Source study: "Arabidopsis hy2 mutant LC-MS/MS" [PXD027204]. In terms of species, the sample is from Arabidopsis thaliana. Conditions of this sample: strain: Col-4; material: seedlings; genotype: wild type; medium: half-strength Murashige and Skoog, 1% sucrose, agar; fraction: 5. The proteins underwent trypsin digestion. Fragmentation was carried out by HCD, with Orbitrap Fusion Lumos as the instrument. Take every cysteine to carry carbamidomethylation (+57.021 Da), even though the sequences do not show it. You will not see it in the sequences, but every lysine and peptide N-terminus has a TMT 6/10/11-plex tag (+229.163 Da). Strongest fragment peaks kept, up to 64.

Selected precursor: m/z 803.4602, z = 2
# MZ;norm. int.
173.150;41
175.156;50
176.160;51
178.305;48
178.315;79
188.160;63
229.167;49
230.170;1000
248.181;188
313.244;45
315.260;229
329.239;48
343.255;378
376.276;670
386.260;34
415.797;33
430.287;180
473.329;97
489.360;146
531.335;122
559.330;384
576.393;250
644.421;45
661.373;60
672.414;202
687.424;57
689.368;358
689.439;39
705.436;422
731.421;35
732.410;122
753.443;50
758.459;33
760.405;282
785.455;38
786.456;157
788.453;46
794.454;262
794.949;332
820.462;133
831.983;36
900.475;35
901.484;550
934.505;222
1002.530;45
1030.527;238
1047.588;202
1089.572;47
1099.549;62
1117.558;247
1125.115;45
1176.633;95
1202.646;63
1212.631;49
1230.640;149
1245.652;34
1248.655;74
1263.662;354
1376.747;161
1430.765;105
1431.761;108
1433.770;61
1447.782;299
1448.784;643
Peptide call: LSELNDESIK, secure
Mods: only the fixed ones
Theoretical neutral mass: 1604.9027 Da
Share of listed intensity explained: 68%
Cleavages seen: 9 of 9
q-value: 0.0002
Measured neutral mass: 1604.906 Da
Peak assignments: 376.276 (y1), 489.360 (y2), 576.393 (y3), 705.436 (y4), 820.462 (y5), 934.505 (y6), 1047.588 (y7), 1176.633 (y8), 1263.662 (y9), 343.255 (b1), 430.287 (b2), 559.330 (b3), 672.414 (b4), 786.456 (b5), 901.484 (b6), 1030.527 (b7), 1117.558 (b8), 1230.640 (b9), 687.424 (y4-18), 1245.652 (y9-18), 1099.549 (b8-18), 1212.631 (b9-18), 315.260 (a1), 531.335 (a3), 644.421 (a4), 758.459 (a5), 1002.530 (a7), 1202.646 (a9), 794.454 (precursor-18^2), 794.949 (precursor-17^2), 230.170 (whole tag)